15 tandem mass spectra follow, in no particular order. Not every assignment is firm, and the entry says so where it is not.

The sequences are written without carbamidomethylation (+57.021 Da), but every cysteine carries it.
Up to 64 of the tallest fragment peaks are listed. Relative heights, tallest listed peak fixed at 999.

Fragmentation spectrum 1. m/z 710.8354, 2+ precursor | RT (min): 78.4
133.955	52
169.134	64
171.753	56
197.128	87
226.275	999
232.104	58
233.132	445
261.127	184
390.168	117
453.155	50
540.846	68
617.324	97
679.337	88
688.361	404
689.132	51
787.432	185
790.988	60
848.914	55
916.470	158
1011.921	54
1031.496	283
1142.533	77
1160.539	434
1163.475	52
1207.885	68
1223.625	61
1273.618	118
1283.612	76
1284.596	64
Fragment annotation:
233.132: a2
1160.539: y10
688.361: y6
1031.496: y9
787.432: y7
261.127: b2
916.470: y8
1273.618: y11
390.168: b3
617.324: y5
197.128: b2-CH4SO
1142.533: y10-H2O
Interpretation: M[Oxidation]LEDEVAALEER [secure, 99%]
Formula: C58H97N15O24S
Precursor mass error: +0.8 ppm
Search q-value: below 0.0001
Neutral mass: 1419.656 Da

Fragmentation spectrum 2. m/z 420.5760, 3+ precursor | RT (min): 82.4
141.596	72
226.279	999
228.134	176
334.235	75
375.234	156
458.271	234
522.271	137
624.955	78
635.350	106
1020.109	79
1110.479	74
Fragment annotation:
458.271: y4-CH4SO
228.134: b2
375.234: y3
522.271: y4
635.350: y5
Interpretation: VQIGQVLM[Oxidation]SIR [probable, 90%]
Formula: C54H98N16O16S
Precursor mass error: -0.5 ppm
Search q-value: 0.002
Neutral mass: 1258.706 Da

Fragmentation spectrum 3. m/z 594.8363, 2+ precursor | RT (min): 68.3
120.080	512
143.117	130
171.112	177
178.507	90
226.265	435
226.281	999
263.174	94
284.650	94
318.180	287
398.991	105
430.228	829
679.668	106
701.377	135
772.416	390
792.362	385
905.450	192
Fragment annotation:
430.228: y4
120.080: imm. F
772.416: y8
318.180: b3
171.112: b2
701.377: y7
143.117: a2
Interpretation: IGFVAGTIPADK [probable, 90%]
Formula: C55H89N13O16
Precursor mass error: +2.5 ppm
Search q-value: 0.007
Neutral mass: 1187.658 Da

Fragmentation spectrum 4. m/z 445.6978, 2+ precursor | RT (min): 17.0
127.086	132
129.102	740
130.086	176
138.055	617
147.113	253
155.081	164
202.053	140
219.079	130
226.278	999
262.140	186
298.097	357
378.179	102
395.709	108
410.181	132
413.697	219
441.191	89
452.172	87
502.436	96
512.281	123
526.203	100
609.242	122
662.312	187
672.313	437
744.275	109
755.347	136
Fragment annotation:
129.102: y1-H2O
672.313: y5
147.113: y1
413.697: precursor-CH4SO^2
262.140: y2
130.086: y1-NH3
155.081: b2-CH4SO
755.347: y6-CH4SO
410.181: y6^2
219.079: b2
512.281: y4
744.275: b6
378.179: y6-CH4SO^2
452.172: b4-CH4SO
Interpretation: AM[Oxidation]CHLDK [secure, 99%]
Formula: C35H59N11O12S2
Precursor mass error: +2.7 ppm
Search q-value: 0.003
Neutral mass: 889.381 Da

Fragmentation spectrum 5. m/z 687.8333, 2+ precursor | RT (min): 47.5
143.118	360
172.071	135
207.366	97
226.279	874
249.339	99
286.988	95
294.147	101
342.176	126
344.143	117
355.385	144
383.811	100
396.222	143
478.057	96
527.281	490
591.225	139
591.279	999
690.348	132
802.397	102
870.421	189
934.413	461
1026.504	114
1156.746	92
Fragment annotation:
591.279: y5
527.281: y5-CH4SO
934.413: y8
143.118: a2
870.421: y8-CH4SO
172.071: NG internal
690.348: y6
342.176: b4
344.143: VDE internal
1026.504: y10-CH4SO
294.147: y2
Interpretation: GLNGVDEVPAEM[Oxidation]K [probable, 90%]
Formula: C57H95N15O22S
Precursor mass error: +1.7 ppm
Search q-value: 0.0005
Neutral mass: 1373.652 Da

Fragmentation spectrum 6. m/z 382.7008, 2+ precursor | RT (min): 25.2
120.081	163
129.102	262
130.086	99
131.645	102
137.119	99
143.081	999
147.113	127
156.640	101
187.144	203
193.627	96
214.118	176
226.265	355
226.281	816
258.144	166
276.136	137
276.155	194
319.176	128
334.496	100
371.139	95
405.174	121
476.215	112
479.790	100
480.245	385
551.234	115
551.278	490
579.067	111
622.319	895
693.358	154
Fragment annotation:
143.081: b2
622.319: y6
551.278: y5
480.245: y4
129.102: y1-H2O
276.155: y2
214.118: b3
258.144: y2-H2O
120.081: imm. F
693.358: y7
276.136: AGF internal
147.113: y1
405.174: AGFE internal
130.086: y1-NH3
Interpretation: AAAAGFEK [secure, 99%]
Formula: C34H53N9O11
Precursor mass error: +0.8 ppm
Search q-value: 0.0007
Neutral mass: 763.387 Da

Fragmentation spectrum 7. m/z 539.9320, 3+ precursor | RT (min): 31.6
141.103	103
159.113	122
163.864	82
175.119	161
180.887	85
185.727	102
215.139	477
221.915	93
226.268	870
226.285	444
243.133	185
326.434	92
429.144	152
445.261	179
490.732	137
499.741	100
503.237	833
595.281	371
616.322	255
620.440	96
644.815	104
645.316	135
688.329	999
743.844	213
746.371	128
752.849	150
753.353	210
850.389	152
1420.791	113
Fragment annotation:
688.329: y12^2
215.139: a2
595.281: y10^2
743.844: y13-H2O^2
753.353: y13^2 13C
243.133: b2
445.261: y3
175.119: y1
752.849: y13^2
645.316: y11^2 13C
644.815: y11^2
Interpretation: LESVGVENTEDNRR [probable, 90%]
Formula: C64H108N22O27
Precursor mass error: -0.8 ppm
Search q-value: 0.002
Neutral mass: 1616.774 Da

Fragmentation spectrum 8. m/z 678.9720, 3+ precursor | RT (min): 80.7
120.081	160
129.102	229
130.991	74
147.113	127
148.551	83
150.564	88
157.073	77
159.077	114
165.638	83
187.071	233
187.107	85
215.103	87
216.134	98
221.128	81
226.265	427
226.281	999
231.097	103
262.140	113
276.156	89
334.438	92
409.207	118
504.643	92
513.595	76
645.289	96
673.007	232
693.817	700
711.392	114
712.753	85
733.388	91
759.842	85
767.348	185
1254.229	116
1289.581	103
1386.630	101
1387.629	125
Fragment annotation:
693.817: y11^2
187.071: b2
129.102: y1-H2O
767.348: y12^2
120.081: imm. F
147.113: y1
1387.629: y11 13C
159.077: a2
1289.581: y10
1386.630: y11
645.289: y10^2
733.388: y6
276.156: y2
Interpretation: ADVDTFPCCVHLASWEK [probable, 90%]
Formula: C89H131N23O28S2
Precursor mass error: -1.7 ppm
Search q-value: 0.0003
Neutral mass: 2033.894 Da

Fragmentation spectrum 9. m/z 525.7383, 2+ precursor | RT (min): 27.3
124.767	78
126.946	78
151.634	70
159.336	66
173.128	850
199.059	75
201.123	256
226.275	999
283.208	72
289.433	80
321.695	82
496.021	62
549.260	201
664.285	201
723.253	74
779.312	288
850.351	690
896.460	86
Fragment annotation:
173.128: a2
850.351: y8
779.312: y7
201.123: b2
549.260: y5
664.285: y6
Interpretation: SLADDSESAR [probable, 90%]
Formula: C40H67N13O20
Precursor mass error: -0.5 ppm
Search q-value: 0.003
Neutral mass: 1049.462 Da

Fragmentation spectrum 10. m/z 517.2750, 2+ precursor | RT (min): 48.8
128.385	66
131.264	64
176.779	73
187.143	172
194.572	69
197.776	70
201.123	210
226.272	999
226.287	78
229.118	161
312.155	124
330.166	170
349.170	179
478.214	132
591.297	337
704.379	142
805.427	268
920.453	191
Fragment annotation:
591.297: y5
805.427: y7
201.123: a2
920.453: y8
349.170: y3
330.166: b3
229.118: b2
704.379: y6
478.214: y4
312.155: b3-H2O
Interpretation: LDTIIESDK [secure, 99%]
Formula: C44H76N10O18
Precursor mass error: +1.5 ppm
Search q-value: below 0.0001
Neutral mass: 1032.535 Da

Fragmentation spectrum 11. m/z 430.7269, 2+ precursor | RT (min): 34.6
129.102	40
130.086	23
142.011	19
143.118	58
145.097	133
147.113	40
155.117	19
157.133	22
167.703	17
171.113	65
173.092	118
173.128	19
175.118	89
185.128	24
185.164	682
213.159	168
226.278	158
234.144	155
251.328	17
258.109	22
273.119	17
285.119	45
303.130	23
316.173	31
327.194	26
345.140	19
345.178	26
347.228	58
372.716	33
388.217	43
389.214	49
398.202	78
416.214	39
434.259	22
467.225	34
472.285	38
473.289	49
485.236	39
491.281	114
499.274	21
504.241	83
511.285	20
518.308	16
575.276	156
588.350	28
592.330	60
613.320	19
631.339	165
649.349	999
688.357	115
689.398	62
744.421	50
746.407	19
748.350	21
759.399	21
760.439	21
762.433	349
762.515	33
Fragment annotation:
575.276: y5
145.097: a2
173.092: b2
688.357: y6
175.118: y1
504.241: y4
389.214: y3
759.399: y7
273.119: y2-NH3
Interpretation: TALADVDR [secure, 99%]
Formula: C35H61N11O14
Precursor mass error: -0.8 ppm
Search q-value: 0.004
Neutral mass: 859.439 Da

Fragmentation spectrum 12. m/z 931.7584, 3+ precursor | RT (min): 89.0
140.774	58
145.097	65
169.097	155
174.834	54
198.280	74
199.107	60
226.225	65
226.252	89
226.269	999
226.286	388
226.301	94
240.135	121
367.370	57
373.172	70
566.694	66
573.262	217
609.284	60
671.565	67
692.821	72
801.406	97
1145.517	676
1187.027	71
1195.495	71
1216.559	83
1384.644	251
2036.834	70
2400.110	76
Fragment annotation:
1145.517: y11
1384.644: y14
573.262: y11^2
240.135: PAA internal
801.406: y8
1216.559: y12
692.821: y14^2
1195.495: b11
373.172: b4
145.097: a2
Interpretation: TAAEIFEESGCITPAAPSCAACLGGPR [uncertain, 60%]; else something else [uncertain, 40%]
Neutral mass: 2792.253 Da

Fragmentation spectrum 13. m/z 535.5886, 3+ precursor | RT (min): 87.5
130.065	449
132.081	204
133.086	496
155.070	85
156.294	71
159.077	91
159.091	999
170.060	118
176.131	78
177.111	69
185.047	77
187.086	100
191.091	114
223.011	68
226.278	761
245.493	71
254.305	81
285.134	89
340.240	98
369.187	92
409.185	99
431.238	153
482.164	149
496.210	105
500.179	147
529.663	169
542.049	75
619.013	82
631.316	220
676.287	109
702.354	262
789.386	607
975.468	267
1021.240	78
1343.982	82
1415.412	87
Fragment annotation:
159.091: imm. W
789.386: y7
975.468: y8
702.354: y6
631.316: y5
431.238: y3
500.179: b4-NH3
Interpretation: WDNTLWSAAEHFK [probable, 90%]
Formula: C75H101N19O21
Precursor mass error: +1.3 ppm
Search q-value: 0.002
Neutral mass: 1603.744 Da

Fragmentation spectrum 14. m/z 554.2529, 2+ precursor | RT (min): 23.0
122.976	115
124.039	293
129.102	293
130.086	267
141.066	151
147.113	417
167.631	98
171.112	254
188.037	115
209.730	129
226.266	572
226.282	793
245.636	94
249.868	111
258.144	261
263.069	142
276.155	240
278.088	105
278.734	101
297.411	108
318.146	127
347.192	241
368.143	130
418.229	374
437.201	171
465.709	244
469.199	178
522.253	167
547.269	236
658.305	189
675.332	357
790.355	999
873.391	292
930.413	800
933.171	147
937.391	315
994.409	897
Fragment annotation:
790.355: y7
994.409: y9
930.413: y9-CH4SO
147.113: y1
418.229: y4
675.332: y6
937.391: y8
129.102: y1-H2O
873.391: y8-CH4SO
130.086: y1-NH3
258.144: y2-H2O
171.112: b2
347.192: y3
276.155: y2
547.269: y5
658.305: y6-NH3
469.199: y8^2
437.201: y8-CH4SO^2
522.253: precursor-CH4SO^2
263.069: M[Oxidation]D internal
318.146: b3
Interpretation: LGM[Oxidation]DQEAAEK [secure, 99%]
Formula: C44H74N12O19S
Precursor mass error: -0.1 ppm
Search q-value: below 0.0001
Neutral mass: 1106.491 Da

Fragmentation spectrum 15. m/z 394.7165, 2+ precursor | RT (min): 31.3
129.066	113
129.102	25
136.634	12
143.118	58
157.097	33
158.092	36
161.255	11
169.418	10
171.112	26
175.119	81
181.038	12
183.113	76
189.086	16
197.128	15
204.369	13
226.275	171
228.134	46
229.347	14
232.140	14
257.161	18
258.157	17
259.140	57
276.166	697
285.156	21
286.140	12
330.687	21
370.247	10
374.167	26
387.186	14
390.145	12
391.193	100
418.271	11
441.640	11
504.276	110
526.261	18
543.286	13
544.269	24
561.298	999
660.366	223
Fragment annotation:
561.298: y5
276.166: y2
660.366: y6
129.066: b2
504.276: y4
391.193: y3
175.119: y1
143.118: AV-CO internal
259.140: y2-NH3
228.134: b3
158.092: y1-NH3
157.097: VG internal
171.112: AV internal
374.167: y3-NH3
129.102: VG-CO internal
544.269: y5-NH3
330.687: y6^2
285.156: b4
257.161: a4
258.157: y2-H2O
387.186: GLDT internal
543.286: y5-H2O
286.140: GLD internal
Interpretation: GAVGLDTR [secure, 99%]
Formula: C32H57N11O12
Precursor mass error: -0.5 ppm
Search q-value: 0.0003
Neutral mass: 787.418 Da

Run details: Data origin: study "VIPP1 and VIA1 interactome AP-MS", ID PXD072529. The study covers Synechocystis sp. PCC 6803 and Chlamydomonas reinhardtii. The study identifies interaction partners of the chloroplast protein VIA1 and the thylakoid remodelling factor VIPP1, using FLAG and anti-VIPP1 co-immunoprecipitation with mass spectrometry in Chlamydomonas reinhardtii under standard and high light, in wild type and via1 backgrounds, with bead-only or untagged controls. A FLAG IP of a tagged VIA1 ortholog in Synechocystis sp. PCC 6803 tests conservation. The sample: extract: co-immunoprecipitation eluate, in-gel trypsin digest. Peptides were generated by digestion with trypsin. Fragmentation by HCD.